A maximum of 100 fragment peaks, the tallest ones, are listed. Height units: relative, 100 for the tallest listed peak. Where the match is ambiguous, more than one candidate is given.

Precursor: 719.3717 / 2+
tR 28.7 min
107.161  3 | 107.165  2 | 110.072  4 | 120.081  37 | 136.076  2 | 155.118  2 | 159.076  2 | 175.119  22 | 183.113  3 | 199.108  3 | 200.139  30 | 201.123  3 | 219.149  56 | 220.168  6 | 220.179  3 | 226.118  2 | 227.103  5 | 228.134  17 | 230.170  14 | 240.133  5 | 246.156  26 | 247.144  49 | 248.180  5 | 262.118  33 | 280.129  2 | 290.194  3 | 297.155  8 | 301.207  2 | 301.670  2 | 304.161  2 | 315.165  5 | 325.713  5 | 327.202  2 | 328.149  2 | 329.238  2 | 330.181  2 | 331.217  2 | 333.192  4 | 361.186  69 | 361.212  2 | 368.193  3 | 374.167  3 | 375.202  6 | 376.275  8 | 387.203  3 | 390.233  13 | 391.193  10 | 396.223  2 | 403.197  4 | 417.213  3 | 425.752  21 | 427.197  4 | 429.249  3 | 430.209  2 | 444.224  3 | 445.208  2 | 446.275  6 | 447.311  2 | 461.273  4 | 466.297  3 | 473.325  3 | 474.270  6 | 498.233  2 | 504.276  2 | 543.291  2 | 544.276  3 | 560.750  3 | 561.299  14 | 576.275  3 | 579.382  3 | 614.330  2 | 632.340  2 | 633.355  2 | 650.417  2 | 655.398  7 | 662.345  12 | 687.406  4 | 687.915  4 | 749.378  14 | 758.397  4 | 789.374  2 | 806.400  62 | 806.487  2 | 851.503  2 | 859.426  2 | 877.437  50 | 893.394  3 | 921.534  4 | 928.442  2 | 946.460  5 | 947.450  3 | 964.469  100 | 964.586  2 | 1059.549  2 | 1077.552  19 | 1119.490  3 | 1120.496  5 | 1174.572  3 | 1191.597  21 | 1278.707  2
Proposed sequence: VFNLSAGSTGLSER
Chance of being right: 0.99
Also possible: none in contention
Chemical formula: C61H100N18O22 | Error: +2.0 ppm | Bonds covered: 12 of 13 | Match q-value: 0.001 | Residues the ladder does not order: V1-F2
Ion assignments: 175.119 (y1 +R) | 304.161 (y2 +E) | 391.193 (y3 +S) | 504.276 (y4 +L) | 662.345 (y6 +TG) | 749.378 (y7 +S) | 806.400 (y8 +G) | 964.469 (y10 +SA) | 1077.552 (y11 +L) | 1191.597 (y12 +N) | 247.144 (b2 +VF) | 361.186 (b3 +N) | 474.270 (b4 +L) | 561.299 (b5 +S) | 632.340 (b6 +A) | 877.437 (b9 +GST) | 374.167 (y3-NH3) | 789.374 (y8-NH3) | 946.460 (y10-H2O) | 947.450 (y10-NH3) | 1059.549 (y11-H2O) | 1174.572 (y12-NH3) | 543.291 (b5-H2O) | 544.276 (b5-NH3) | 614.330 (b6-H2O) | 859.426 (b9-H2O) | 219.149 (a2) | 333.192 (a3) | 446.275 (a4) | 159.076 (internal-SA) | 183.113 (internal-LS-H2O) | 200.139 (internal-NL-CO) | 201.123 (internal-LS) | 228.134 (internal-NL) | 262.118 (internal-FN) | 297.155 (internal-NLS-H2O) | 315.165 (internal-NLS) | 375.202 (internal-FNL) | 120.081 (immonium F)

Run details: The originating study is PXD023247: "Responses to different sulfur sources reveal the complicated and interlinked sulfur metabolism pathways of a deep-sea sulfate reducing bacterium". The biological material was derived from Oceanidesulfovibrio marinus. Cleaved with trypsin. Fragmentation: HCD; instrument: Q Exactive Plus.